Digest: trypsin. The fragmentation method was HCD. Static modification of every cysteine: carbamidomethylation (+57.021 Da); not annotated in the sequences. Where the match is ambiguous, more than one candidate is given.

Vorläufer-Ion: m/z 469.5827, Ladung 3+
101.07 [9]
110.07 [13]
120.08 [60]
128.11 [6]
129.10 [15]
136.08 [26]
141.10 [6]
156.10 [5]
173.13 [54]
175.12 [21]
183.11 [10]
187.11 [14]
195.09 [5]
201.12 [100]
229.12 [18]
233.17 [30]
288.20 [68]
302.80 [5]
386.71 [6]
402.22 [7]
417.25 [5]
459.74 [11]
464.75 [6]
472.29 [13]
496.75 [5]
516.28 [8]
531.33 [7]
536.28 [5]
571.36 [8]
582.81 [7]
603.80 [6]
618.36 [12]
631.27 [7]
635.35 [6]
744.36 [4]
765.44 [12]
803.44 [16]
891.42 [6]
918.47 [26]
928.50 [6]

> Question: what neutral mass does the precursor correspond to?
From (m/z − 1.00728) × 3 we get 1405.726 Da.

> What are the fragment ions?
175.12 -> y1 +R; 288.20 -> y2 +I; 531.33 -> y4 +KD; 618.36 -> y5 +S; 803.44 -> y7 +GQ; 402.22 -> y7^2+; 918.47 -> y8 +D; 459.74 -> y8^2+; 516.28 -> y9^2+ +I; 229.12 -> b2 +DL; 201.12 -> a2; 101.07 -> Imm-Q; 120.08 -> Imm-F

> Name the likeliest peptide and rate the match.
DLFIDGQSKDIR, probability 99%

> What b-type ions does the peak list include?
b2.

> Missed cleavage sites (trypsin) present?
1 missed: after K9.

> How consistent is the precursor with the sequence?
Calculated m/z 469.5807 implies an error of +4.3 ppm.

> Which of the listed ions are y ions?
y1, y2, y4, y5, y7, y8 and y9.